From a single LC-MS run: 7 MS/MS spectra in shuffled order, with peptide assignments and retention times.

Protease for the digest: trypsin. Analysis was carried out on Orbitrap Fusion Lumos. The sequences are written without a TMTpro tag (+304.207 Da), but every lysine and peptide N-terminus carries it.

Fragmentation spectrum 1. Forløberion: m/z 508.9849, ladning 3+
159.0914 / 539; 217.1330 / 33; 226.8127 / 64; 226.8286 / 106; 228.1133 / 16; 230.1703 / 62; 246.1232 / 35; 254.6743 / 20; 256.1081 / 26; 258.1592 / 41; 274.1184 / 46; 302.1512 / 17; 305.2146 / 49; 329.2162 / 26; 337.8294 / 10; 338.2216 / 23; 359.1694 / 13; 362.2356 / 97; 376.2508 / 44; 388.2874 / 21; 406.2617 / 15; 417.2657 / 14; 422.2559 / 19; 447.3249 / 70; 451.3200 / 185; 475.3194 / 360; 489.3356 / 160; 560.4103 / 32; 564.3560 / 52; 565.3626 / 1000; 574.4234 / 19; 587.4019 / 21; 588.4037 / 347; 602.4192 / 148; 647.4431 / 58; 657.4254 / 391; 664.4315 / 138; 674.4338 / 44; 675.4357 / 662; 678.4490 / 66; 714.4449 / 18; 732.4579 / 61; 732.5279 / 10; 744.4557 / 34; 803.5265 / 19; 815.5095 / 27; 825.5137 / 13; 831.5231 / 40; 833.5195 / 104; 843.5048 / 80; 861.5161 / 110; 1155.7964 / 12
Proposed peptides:
- GILSWVGGK, 0.99
Assigned peaks: imm(W) (159.0914); internal SW-CO (246.1232); y2(2+) (254.6743); internal SW-H2O (256.1081); internal SW (274.1184); whole tag (305.2146); b1 (362.2356); a2 (447.3249); y1 (451.3200); b2 (475.3194); a3 (560.4103); y3 (565.3626); b3 (588.4037); a4 (647.4431); b4-H2O (657.4254); y4 (664.4315); b4 (675.4357); a5 (833.5195); b5-H2O (843.5048); b5 (861.5161)
Retention time: 85.1 min

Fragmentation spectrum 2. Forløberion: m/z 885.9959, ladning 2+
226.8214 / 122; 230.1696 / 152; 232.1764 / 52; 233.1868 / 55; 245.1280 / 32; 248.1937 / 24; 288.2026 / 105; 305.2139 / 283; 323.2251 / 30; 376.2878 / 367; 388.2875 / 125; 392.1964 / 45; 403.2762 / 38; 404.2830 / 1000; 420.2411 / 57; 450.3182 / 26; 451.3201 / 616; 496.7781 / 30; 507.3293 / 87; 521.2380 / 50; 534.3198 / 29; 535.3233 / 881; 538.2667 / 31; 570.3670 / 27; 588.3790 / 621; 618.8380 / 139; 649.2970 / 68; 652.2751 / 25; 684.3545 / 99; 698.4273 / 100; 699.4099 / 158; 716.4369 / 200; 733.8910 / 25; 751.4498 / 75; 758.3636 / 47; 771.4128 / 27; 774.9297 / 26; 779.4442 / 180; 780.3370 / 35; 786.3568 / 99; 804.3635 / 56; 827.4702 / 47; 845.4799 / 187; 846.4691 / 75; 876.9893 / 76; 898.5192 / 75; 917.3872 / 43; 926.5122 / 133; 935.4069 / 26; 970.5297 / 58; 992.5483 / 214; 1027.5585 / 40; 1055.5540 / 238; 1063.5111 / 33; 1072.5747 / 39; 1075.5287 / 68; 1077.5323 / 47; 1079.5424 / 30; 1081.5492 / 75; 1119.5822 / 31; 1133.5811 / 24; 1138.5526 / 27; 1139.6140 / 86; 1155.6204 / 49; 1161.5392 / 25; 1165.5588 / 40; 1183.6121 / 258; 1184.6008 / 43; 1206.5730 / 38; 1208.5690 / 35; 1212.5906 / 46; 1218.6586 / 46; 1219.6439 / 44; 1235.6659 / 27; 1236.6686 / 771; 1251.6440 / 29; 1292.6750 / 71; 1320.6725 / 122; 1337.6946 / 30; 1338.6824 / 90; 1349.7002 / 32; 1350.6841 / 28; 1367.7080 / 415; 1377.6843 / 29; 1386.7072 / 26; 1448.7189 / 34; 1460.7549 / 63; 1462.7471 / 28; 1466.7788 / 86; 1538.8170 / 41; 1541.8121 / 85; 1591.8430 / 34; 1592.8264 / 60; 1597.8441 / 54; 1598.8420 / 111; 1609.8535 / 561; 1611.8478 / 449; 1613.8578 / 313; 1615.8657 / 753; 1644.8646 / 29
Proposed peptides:
- VMPFFEQHK, 0.99
Assigned peaks: internal PF (245.1280); whole tag (305.2139); a1 (376.2878); internal PFF (392.1964); b1 (404.2830); y1 (451.3201); y5(2+) (496.7781); a2 (507.3293); internal PFFE (521.2380); b2 (535.3233); y2-H2O (570.3670); y2 (588.3790); y7(2+) (618.8380); internal PFFEQ (649.2970); y8(2+) (684.3545); y3-H2O (698.4273); y3-NH3 (699.4099); y3 (716.4369); a4 (751.4498); b4 (779.4442); internal PFFEQH (786.3568); y4-H2O (827.4702); y4 (845.4799); prec-H2O(2+) (876.9893); a5 (898.5192); b5 (926.5122); y5 (992.5483); a6 (1027.5585); b6 (1055.5540); y6 (1139.6140); a7 (1155.6204); b7 (1183.6121); y7-H2O (1218.6586); y7-NH3 (1219.6439); y7 (1236.6686); a8 (1292.6750); b8 (1320.6725); y8-H2O (1349.7002); y8-NH3 (1350.6841); y8 (1367.7080)
Retention time: 73.6 min

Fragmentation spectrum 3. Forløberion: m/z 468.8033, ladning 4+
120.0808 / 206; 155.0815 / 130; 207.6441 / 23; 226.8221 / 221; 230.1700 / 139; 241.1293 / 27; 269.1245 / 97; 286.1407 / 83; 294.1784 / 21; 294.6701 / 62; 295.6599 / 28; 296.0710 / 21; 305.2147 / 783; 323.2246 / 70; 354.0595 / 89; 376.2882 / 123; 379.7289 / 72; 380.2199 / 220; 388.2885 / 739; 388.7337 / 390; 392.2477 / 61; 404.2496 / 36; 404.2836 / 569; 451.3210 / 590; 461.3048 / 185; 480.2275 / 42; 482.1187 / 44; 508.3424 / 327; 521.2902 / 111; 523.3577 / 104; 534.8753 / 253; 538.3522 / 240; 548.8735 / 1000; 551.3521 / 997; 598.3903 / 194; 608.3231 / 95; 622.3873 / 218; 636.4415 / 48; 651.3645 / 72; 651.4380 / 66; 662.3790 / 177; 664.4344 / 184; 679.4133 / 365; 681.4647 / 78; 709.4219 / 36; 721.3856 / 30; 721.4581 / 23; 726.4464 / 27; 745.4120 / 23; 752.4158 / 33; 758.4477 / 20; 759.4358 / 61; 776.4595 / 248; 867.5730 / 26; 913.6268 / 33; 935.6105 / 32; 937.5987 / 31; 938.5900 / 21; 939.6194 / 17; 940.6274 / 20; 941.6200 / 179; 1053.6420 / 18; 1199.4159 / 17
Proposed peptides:
- VFIKPGNGK, 0.99
Assigned peaks: imm(F) (120.0808); internal PG (155.0815); internal PGN (269.1245); whole tag (305.2147); a1 (376.2882); y5-NH3(2+) (380.2199); y5(2+) (388.7337); b1 (404.2836); y1 (451.3210); y2 (508.3424); a2 (523.3577); b4(2+) (548.8735); b2 (551.3521); y3 (622.3873); a3 (636.4415); y4-NH3 (662.3790); b3 (664.4344); y4 (679.4133); y8-NH3(2+) (726.4464); y5-NH3 (759.4358); y5 (776.4595)
Retention time: 60.4 min

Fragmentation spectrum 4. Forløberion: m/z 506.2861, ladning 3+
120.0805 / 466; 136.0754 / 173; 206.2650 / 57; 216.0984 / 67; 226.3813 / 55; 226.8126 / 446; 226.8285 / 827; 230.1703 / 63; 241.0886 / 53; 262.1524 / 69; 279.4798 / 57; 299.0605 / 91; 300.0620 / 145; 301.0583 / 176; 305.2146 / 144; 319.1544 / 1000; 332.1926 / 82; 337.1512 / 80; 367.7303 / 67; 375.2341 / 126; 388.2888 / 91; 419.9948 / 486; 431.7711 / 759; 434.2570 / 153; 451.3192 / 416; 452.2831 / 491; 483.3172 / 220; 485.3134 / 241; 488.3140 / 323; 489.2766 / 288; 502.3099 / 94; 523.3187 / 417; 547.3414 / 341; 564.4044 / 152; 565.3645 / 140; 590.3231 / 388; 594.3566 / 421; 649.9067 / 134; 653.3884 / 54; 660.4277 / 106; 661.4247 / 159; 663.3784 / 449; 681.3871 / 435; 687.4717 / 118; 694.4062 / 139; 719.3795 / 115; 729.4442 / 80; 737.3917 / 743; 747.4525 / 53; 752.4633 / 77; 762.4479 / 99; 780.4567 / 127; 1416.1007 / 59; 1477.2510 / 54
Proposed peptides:
- FAASVFTNLSR, 0.99
Assigned peaks: imm(F) (120.0805); y2 (262.1524); whole tag (305.2146); y3 (375.2341); b1 (452.2831); y4 (489.2766); b2 (523.3187); y5 (590.3231); b3 (594.3566); a4 (653.3884); b4-H2O (663.3784); b4 (681.3871); y6-H2O (719.3795); y6 (737.3917); a5 (752.4633); b5-H2O (762.4479); b5 (780.4567)
Retention time: 82.0 min

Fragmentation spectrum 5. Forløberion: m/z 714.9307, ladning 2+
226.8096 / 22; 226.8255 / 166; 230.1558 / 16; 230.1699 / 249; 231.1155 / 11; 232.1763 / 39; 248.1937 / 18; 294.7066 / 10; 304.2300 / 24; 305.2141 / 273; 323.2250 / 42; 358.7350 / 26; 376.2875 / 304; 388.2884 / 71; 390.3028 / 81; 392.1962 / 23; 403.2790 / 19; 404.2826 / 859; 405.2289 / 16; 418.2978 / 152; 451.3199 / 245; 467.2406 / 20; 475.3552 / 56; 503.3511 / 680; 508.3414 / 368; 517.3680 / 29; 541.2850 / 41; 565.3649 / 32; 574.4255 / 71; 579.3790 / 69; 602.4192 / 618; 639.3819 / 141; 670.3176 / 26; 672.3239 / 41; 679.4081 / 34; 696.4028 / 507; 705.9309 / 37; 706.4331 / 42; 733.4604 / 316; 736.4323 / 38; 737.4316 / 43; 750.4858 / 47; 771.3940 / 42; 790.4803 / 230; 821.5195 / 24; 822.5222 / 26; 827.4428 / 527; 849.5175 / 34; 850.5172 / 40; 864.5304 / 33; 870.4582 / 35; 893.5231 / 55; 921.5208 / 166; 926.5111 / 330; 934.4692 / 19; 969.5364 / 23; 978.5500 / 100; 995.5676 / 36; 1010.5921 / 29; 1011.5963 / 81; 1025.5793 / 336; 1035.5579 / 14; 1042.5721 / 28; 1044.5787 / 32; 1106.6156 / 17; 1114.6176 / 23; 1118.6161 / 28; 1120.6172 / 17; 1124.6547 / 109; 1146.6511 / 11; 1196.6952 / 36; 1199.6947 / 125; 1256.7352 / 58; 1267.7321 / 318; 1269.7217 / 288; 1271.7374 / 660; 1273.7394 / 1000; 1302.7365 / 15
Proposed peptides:
- VVVMGMGK, 0.99
Assigned peaks: internal VM (231.1155); whole tag (305.2141); a1 (376.2875); b1 (404.2826); y1 (451.3199); a2 (475.3552); b2 (503.3511); y2 (508.3414); a3 (574.4255); b3 (602.4192); y3 (639.3819); y4 (696.4028); prec-H2O(2+) (705.9309); prec-H2O(2+) isotope (706.4331); b4 (733.4604); b5 (790.4803); y5 (827.4428); a6 (893.5231); b6 (921.5208); y6 (926.5111); b7 (978.5500); y7 (1025.5793)
Probable second peptide in the scan: IFNGIQK/2 at m/z 714.45, with b2 (565.3649); y2 (579.3790); b3 (679.4081); b4 (736.4323); b5 (849.5175); y6 (1010.5921)
Retention time: 68.8 min

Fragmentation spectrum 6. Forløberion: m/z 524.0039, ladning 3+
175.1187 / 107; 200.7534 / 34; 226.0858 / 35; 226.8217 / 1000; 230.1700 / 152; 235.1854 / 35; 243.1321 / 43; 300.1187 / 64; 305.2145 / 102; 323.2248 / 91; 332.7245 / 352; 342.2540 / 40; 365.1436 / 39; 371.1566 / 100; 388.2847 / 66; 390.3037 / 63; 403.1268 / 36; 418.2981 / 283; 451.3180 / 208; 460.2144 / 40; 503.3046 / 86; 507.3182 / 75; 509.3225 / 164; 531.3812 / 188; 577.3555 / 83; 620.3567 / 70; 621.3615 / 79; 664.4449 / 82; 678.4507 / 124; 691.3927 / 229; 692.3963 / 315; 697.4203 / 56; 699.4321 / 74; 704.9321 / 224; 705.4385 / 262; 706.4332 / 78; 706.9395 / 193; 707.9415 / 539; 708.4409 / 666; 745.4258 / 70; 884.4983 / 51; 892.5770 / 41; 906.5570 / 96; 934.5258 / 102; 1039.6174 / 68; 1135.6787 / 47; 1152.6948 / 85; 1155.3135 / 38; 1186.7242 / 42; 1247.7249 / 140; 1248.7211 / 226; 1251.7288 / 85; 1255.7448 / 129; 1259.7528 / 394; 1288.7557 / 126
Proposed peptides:
- LIFIDKGR, 0.95
Assigned peaks: y1 (175.1187); whole tag (305.2145); y3(2+) (332.7245); a1 (390.3037); b1 (418.2981); b2 (531.3812); y3 (664.4449); b3 (678.4507); b5 (906.5570); y6 (1039.6174); y7-NH3 (1135.6787); y7 (1152.6948)
Retention time: 72.2 min

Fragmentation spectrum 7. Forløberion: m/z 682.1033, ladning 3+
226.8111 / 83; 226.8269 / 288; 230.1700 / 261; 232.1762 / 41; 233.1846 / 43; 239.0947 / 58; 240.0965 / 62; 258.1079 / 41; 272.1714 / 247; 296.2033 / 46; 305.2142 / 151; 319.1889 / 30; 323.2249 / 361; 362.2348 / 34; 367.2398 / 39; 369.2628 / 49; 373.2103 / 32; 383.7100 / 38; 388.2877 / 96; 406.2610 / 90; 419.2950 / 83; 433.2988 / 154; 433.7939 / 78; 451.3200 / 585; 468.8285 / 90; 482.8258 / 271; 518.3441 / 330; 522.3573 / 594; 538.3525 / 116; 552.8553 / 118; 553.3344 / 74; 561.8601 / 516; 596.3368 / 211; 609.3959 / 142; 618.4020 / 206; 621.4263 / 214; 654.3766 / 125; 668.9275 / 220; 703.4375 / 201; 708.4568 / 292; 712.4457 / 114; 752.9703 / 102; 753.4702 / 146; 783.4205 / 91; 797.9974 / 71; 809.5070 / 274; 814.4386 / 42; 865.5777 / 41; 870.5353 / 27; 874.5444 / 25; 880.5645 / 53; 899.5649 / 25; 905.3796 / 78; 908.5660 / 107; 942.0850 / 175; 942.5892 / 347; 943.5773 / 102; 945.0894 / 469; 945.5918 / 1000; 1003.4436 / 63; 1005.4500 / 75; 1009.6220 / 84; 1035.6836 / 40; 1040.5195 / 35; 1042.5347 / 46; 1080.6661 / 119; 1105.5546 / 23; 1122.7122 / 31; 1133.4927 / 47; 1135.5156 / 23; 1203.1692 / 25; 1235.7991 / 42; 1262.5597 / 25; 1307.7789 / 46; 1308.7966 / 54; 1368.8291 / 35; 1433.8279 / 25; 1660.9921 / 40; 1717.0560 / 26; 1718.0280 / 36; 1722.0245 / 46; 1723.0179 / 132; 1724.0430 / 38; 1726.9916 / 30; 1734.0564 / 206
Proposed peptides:
- KGAVASLTSVAK, 0.99
Assigned peaks: whole tag (305.2142); b1(2+) (369.2628); internal ASLT (373.2103); y1 (451.3200); b4(2+) (482.8258); b5(2+) (518.3441); y2 (522.3573); b6-H2O(2+) (552.8553); b6(2+) (561.8601); b7-H2O(2+) (609.3959); b7(2+) (618.4020); y3 (621.4263); b8(2+) (668.9275); b9-H2O(2+) (703.4375); y4 (708.4568); b9(2+) (712.4457); b10-H2O(2+) (752.9703); b10-NH3(2+) (753.4702); y5 (809.5070); b3 (865.5777); y7 (1009.6220); b5 (1035.6836); y8 (1080.6661); b6 (1122.7122); b7 (1235.7991); y11 (1307.7789)
Retention time: 62.4 min